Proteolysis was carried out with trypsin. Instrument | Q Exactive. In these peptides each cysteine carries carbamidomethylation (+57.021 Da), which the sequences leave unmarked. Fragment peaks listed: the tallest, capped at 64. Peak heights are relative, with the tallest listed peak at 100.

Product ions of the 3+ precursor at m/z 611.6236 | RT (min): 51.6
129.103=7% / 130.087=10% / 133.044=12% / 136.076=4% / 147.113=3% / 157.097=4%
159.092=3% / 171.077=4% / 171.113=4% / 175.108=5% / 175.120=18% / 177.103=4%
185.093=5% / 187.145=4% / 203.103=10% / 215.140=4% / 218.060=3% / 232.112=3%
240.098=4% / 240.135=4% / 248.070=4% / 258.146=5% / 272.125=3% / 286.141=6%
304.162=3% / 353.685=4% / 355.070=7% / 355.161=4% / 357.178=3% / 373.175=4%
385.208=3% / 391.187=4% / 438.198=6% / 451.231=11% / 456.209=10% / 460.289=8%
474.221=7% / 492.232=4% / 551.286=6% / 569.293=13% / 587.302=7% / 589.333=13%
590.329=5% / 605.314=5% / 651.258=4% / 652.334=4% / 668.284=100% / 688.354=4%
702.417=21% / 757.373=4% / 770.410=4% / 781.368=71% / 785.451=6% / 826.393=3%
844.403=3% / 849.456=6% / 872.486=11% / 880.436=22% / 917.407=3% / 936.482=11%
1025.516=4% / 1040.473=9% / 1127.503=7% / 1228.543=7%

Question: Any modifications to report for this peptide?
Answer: Negative.

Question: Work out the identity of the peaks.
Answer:
m/z 175.120: y1+
m/z 304.162: y2+
m/z 451.231: y3+
m/z 668.284: y5+
m/z 781.368: y6+
m/z 880.436: y7+
m/z 1040.473: y8+
m/z 1127.503: y9+
m/z 1228.543: y10+
m/z 203.103: b2+
m/z 391.187: b4+
m/z 492.232: b5+
m/z 605.314: b6+
m/z 651.258: y5-NH3+
m/z 185.093: b2-H2O+
m/z 286.141: b3-H2O+
m/z 373.175: b4-H2O+
m/z 474.221: b5-H2O+
m/z 587.302: b6-H2O+
m/z 688.354: b7-H2O+
m/z 175.108: a2+
m/z 171.113: int(LG)
m/z 187.145: int(TI-CO)
m/z 215.140: int(TI)
m/z 218.060: int(GC)
m/z 248.070: int(SC)
m/z 133.044: C(cam) immonium

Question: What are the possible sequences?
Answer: TTTSTITSCVLGCFER, 99%

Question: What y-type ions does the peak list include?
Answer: y1, y2, y3, y5, y6, y7, y8, y9 and y10.

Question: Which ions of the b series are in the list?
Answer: b2, b4, b5 and b6.